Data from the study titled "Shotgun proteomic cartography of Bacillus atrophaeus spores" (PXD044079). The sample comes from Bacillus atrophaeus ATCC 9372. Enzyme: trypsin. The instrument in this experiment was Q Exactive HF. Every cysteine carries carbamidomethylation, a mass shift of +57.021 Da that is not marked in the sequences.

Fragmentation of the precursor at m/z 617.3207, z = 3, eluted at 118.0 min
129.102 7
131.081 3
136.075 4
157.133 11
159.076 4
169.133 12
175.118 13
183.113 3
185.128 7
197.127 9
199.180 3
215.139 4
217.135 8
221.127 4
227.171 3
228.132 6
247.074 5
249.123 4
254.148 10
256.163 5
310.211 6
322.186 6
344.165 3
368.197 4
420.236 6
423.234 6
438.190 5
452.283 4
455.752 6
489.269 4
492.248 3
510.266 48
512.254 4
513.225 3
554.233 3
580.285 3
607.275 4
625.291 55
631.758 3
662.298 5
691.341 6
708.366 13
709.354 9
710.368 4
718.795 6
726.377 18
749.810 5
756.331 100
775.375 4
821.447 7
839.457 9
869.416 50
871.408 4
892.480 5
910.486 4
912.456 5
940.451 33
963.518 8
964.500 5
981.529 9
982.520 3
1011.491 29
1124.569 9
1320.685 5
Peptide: GTINGSPVIAAIMDSTFR, near certain, 99%
Mods: none
Elemental formula: C80H132N22O26S
Theoretical neutral mass: 1848.9404 Da
Share of listed intensity explained: 84%
Backbone bonds with an ion: 12 of 17
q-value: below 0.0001
Protein match: Acetyl-coenzyme A carboxylase carboxyl transferase subunit beta (accD, A0ABM5LZR9)
Location: 115-132
Neutral mass: 1848.940 Da
Order not fixed by the main ion series: G1-T2, I3-S6, P7-V8
Annotated peaks: a2 at 131.081 | int IA-CO at 157.133 | b2 at 159.076 | int PV-CO at 169.133 | y1 at 175.118 | int IA at 185.128 | int PV at 197.127 | int TI at 215.139 | int TF-CO at 221.127 | int IN at 228.132 | int MD at 247.074 | int TF at 249.123 | b3-H2O at 254.148 | int IAA at 256.163 | int PVI at 310.211 | y2 at 322.186 | b4-H2O at 368.197 | y3 at 423.234 | int PVIAA at 452.283 | y4-H2O at 492.248 | y4 at 510.266 | b6-NH3 at 513.225 | y5-H2O at 607.275 | y5 at 625.291 | b8-H2O at 708.366 | b8-NH3 at 709.354 | b8 at 726.377 | y6 at 756.331 | b9-H2O at 821.447 | b9 at 839.457 | y7 at 869.416 | b10-H2O at 892.480 | b10 at 910.486 | y8 at 940.451 | b11-H2O at 963.518 | b11-NH3 at 964.500 | b11 at 981.529 | y9 at 1011.491 | y10 at 1124.569 | y12 at 1320.685